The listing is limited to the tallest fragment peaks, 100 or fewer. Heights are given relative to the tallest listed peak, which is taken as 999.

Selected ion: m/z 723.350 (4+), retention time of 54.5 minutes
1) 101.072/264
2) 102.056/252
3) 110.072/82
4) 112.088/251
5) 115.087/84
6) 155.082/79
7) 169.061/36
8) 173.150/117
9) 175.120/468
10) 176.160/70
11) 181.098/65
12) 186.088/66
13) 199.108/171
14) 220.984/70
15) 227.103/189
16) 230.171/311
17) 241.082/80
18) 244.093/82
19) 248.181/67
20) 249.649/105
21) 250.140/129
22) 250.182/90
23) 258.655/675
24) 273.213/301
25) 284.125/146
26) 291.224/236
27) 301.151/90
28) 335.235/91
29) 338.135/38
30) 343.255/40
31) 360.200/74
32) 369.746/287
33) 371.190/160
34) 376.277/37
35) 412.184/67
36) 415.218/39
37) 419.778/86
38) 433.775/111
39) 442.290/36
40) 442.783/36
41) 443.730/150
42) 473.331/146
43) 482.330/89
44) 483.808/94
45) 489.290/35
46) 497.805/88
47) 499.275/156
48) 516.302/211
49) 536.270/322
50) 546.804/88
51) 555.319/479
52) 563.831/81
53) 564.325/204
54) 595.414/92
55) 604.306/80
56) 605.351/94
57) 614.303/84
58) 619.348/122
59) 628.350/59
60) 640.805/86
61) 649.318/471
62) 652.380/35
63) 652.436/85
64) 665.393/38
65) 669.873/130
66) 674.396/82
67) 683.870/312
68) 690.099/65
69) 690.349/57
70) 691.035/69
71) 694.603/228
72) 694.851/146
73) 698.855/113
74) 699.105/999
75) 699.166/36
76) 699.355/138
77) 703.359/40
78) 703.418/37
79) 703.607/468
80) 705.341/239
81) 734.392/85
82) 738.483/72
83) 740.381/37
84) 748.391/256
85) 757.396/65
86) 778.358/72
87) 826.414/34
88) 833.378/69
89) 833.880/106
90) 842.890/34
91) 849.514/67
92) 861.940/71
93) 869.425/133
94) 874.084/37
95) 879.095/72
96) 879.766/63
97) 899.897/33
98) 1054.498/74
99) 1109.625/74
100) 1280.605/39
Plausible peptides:
1. [TMT6plex]-LRLGS[Phospho]QQDQEEPEGQGPTDQGRR (confidence 99%)
Calculated mass: 2889.3569 Da | Bonds covered: 12 of 22 | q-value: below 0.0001 | Protein's organism: Mus musculus | Residues whose order the peaks leave open: L3-G4, S5-Q7, P12-E13, G14-Q15, P17-D19, Q20-R22
Peak identities: y1 (175.120), y4 (516.302), y4²⁺ (258.655), y7²⁺ (415.218), y8²⁺ (443.730), y10²⁺ (536.270), y12²⁺ (649.318), y14²⁺ (778.358), y16²⁺ (899.897), b1 (343.255), b2²⁺ (250.182), b4²⁺ (335.235), b8²⁺ (604.306), y4-NH3 (499.275), y4-NH3²⁺ (250.140), y5-NH3 (614.303), y8-NH3 (869.425), y10-NH3 (1054.498), y12-NH3²⁺ (640.805), y15-H2O²⁺ (833.378), y15-NH3²⁺ (833.880), b2-NH3 (482.330), b3-NH3 (595.414), b4-NH3 (652.436), b5-H3PO4 (738.483), b5-H3PO4²⁺ (369.746), b6-H3PO4²⁺ (433.775), b7-H3PO4²⁺ (497.805), b8-H3PO4 (1109.625), b8-H3PO4²⁺ (555.319), b9-H3PO4²⁺ (619.348), b10-H3PO4²⁺ (683.870), b11-H3PO4²⁺ (748.391), parent-H3PO4⁴⁺ (698.855), GP internal (155.082), PT-H2O internal (181.098), GQ internal (186.088), PT internal (199.108), EP internal (227.103), QD internal (244.093), PEG internal (284.125), PEGQ internal (412.184), Q immonium (101.072), E immonium (102.056), R-NH3 immonium (112.088), whole tag (230.171)

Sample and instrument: Derived from Mus musculus. The sample: method: TMT labelled, phosphopeptide enrichment, LC-MS/MS. Digestion protease: trypsin. The peptide ions were fragmented by HCD.